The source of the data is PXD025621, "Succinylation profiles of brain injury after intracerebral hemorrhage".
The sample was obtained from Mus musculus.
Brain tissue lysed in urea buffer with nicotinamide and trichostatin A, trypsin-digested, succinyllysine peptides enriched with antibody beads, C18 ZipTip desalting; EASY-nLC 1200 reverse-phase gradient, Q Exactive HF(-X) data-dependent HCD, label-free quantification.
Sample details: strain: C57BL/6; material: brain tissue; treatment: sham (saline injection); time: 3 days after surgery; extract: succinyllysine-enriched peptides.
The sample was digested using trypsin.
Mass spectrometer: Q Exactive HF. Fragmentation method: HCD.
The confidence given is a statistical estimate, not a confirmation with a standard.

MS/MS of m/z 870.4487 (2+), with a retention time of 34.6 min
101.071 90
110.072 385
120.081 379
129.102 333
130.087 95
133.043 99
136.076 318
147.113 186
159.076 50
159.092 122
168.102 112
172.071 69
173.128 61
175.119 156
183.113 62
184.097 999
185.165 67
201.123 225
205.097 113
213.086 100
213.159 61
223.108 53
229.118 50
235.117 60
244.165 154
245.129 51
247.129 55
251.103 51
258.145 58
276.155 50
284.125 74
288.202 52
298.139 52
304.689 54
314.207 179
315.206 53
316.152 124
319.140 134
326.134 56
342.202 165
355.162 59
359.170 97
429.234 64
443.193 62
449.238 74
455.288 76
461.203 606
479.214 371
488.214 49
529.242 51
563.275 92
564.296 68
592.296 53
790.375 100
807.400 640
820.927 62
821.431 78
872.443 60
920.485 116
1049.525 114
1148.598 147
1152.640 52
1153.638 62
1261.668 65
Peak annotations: 147.113 = y1 | 449.238 = y4 | 563.275 = y5 | 807.400 = y7 | 920.485 = y8 | 1049.525 = y9 | 1148.598 = y10 | 1261.668 = y11 | 251.103 = b2 | 479.214 = b3 | 592.296 = b4 | 129.102 = y1-H2O | 130.087 = y1-NH3 | 790.375 = y7-NH3 | 461.203 = b3-H2O | 223.108 = a2 | 342.202 = internal-IVE | 359.170 = internal-PFN | 429.234 = internal-SK[Succinyl]I | 455.288 = internal-IVEI | 120.081 = imm F | 136.076 = imm Y
Putative IDs: {"YSK[Succinyl]IVEIPFNSTNK": "secure"}
Chemical formula: C79H122N18O26
Calculated mass: 1738.8778 Da
Bonds covered: 9 of 13
Species: Mus musculus
Neutral mass: 1738.883 Da
Order not shown by the fragments: Y1-S2, P8-F9, S11-N13